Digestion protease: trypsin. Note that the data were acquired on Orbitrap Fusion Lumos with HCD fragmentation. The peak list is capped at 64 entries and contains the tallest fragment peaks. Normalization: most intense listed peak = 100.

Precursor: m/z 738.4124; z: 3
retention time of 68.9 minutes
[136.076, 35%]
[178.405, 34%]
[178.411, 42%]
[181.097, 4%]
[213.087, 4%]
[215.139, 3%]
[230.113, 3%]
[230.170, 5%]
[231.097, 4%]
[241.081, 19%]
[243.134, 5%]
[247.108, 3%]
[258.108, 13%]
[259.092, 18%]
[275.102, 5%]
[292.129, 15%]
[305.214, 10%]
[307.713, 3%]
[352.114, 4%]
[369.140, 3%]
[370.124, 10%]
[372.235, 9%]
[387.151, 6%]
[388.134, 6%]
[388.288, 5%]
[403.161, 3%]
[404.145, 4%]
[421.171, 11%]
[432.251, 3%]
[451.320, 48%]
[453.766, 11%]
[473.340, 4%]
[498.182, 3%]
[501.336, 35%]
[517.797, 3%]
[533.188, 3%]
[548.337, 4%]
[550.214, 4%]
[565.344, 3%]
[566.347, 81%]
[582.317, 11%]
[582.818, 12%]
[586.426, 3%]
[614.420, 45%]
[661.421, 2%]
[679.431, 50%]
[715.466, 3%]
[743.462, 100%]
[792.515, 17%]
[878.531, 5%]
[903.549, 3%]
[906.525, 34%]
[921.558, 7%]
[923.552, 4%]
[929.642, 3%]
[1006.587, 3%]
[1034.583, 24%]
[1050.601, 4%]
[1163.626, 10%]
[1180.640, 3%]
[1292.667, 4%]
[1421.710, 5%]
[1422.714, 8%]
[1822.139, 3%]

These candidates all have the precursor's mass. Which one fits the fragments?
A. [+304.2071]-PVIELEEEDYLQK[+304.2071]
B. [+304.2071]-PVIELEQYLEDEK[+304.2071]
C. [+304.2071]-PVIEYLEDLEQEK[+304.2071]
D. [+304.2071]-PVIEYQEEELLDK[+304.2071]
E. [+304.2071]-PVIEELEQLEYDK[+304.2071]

D fits best.

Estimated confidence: 0.99
What each peak is:
136.076: Imm-Y
215.139: internal-IE-CO
230.113: internal-QE-CO
231.097: internal-EE-CO
241.081: internal-EE-H2O
243.134: internal-IE
258.108: internal-QE
259.092: internal-EE
292.129: internal-YQ
305.214: tag ion
369.140: internal-QEE-H2O
370.124: internal-EEE-H2O
387.151: internal-QEE
388.134: internal-EEE
403.161: internal-EYQ-H2O
421.171: internal-EYQ
451.320: y1
473.340: a2
501.336: b2
548.337: y2-H2O
550.214: internal-EYQE
566.347: y2
586.426: a3
614.420: b3
661.421: y3-H2O
679.431: y3
715.466: a4
743.462: b4
792.515: y4
878.531: a5
903.549: y5-H2O
906.525: b5
921.558: y5
1006.587: a6
1034.583: b6
1050.601: y6
1163.626: b7
1292.667: b8
1421.710: b9
1422.714: b9+i